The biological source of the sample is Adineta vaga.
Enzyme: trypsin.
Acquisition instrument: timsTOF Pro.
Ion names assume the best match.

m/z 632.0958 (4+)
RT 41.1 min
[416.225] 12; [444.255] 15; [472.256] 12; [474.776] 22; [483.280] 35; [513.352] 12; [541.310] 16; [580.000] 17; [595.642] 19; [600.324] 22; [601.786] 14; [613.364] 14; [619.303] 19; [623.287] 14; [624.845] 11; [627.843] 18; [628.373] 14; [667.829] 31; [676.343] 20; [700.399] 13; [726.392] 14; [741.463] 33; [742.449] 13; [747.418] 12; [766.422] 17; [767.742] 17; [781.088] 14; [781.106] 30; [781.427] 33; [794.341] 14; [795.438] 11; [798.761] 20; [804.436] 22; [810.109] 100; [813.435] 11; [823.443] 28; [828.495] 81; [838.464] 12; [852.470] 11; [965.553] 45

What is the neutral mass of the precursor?
(m/z − 1.00728) × 4 = 2524.354 Da.

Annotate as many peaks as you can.
y4+ at 513.352 | y5+ +D at 628.373 | y6+ +I at 741.463 | y7+ +S at 828.495 | y8+ +H at 965.553 | y8++ at 483.280 | y21+++ at 747.418 | y23+++ +ST at 810.109 | b5+ at 541.310 | b8+ +PGA at 766.422 | b9+ +G at 823.443 | b14++ at 667.829 | b18+++ at 595.642 | parent-NH3++++ at 627.843 | int STVR at 444.255

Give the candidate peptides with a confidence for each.
PSTVRPGAGPGNQDLIHSIDRPLK
Confidence: very high, 99%

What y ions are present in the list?
y4, y5, y6, y7, y8, y21 and y23.

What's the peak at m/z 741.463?
That's y6+ at m/z 741.463, in other words the last 6 residues (IDRPLK), charge 1+.

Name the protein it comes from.
dihydroxy-acid dehydratase (IlvD, A0A4Y5R903), residues 374 to 397.